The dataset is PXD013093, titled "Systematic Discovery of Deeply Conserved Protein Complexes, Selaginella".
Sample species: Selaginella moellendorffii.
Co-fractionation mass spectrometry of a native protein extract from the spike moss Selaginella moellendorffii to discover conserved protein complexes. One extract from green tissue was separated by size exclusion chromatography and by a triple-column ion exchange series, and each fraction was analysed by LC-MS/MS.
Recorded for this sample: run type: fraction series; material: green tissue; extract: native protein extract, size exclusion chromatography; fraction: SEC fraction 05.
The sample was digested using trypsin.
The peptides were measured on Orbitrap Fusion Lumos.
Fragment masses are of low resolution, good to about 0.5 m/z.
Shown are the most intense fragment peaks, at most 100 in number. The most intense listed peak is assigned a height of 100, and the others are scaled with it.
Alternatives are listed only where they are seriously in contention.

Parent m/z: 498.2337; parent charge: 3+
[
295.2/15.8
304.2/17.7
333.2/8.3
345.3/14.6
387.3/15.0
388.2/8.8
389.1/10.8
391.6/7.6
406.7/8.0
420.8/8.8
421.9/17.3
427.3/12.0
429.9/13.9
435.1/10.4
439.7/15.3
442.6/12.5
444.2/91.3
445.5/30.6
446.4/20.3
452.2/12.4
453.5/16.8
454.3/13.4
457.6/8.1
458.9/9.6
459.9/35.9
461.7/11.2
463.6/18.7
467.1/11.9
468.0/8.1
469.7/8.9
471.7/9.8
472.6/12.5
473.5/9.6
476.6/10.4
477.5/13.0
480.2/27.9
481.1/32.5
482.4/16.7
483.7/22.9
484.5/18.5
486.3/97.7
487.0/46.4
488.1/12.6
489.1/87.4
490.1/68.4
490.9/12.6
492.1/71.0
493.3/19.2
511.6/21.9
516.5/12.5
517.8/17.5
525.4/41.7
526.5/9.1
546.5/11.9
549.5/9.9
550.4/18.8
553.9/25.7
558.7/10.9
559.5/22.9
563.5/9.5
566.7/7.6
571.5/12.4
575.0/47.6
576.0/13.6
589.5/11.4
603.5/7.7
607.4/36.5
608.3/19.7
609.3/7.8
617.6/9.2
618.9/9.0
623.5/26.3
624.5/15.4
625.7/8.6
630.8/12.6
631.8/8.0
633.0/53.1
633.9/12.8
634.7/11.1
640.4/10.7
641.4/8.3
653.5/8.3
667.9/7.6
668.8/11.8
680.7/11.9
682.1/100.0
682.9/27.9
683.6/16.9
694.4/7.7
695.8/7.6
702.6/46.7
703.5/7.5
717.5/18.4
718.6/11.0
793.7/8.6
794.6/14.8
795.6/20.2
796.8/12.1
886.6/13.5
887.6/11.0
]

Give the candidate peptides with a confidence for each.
{"ASSVGGGSPWYGPDR": "confident, 99%"}

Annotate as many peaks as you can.
b4+ 345.3
y3+ 387.3
y4+ 444.2
y7++ 445.5
y8++ 489.1
prec-H2O+++ 492.1
y9++ 517.8
b11++ 525.4
y10++ 546.5
b12++ 553.9
y11++ 575.0
b8+ 603.5
y5+ 607.4
y13++ 667.9

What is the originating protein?
Chlorophyll a-b binding protein, chloroplastic (Lhcb1-2, D8QN27), residues 47 to 61; it is shared, with other genes numbering 1.

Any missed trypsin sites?
None.

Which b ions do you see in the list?
b4, b8, b11 and b12.